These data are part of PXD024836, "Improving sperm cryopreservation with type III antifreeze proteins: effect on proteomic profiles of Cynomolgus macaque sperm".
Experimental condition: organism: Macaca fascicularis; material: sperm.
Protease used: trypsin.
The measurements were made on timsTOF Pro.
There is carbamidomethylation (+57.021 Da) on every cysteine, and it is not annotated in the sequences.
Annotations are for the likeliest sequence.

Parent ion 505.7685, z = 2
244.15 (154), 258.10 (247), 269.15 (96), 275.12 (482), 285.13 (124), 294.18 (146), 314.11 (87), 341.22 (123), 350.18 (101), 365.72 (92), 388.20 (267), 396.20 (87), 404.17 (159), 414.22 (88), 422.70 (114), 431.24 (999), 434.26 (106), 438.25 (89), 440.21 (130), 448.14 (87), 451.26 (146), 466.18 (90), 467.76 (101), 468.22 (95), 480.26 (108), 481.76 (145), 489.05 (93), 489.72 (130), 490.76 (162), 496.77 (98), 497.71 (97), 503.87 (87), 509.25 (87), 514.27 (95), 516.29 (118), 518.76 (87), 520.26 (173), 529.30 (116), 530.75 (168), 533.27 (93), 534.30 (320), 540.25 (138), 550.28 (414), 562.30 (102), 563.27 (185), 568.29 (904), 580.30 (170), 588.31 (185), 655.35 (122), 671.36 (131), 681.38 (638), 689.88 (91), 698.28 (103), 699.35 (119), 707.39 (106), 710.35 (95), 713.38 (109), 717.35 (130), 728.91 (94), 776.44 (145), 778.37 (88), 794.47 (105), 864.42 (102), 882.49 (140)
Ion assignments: {"y2+": 294.18, "y3+": 431.24, "y4+": 568.29, "y5+": 681.38, "y6+": 794.47, "b5+": 580.30, "b6+": 717.35, "b7+": 864.42, "y4-H2O+": 550.28, "b5-H2O+": 562.30, "b6-H2O+": 699.35, "b6-H2O++": 350.18, "prec-H2O++": 496.77}
Suggested sequence: ESLIHHFK - confident
Mods: none; Formula: C47H71N13O12; Mass error: -11.9 ppm; Bond coverage: 6 of 7; Measured neutral mass: 1009.522 Da; Peptide ends: one end was not made by the enzyme; Order not shown by the fragments: E1-S2